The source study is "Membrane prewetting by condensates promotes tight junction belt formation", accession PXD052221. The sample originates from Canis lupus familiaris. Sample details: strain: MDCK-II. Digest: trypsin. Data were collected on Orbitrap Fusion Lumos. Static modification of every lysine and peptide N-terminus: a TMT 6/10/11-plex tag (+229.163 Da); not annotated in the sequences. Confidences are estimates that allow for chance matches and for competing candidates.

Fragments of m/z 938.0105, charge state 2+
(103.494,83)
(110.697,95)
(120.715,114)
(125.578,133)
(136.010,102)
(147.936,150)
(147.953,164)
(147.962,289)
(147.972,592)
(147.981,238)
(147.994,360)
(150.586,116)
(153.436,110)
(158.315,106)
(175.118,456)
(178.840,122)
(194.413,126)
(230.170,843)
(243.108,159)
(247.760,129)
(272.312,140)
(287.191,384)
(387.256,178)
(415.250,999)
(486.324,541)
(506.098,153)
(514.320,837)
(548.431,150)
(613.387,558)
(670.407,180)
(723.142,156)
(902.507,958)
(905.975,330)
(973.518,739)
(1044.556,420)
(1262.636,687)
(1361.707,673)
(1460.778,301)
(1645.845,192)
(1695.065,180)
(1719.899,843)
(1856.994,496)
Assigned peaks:
y1 +R 175.12
y8 902.51
y12 1262.64
y13 +V 1361.71
y14 +V 1460.78
b1 +G 287.19
b2 +Q 415.25
b3 +V 514.32
b4 +V 613.39
b5 +G 670.41
b8 +STD 973.52
b9 +A 1044.56
a2 387.26
a3 486.32
NQ internal 243.11
tag ion 230.17
Best hit: GQVVGSTDALSNQLTR
Certainty: firm
PTMs: only the fixed ones; Chemical formula: C75[13C]4H136N23[15N]O28; Calculated monoisotopic mass: 1874.0060 Da; Precursor mass error: +0.2 ppm; Intensity explained: 61%; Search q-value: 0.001; Specificity: one end was not made by the enzyme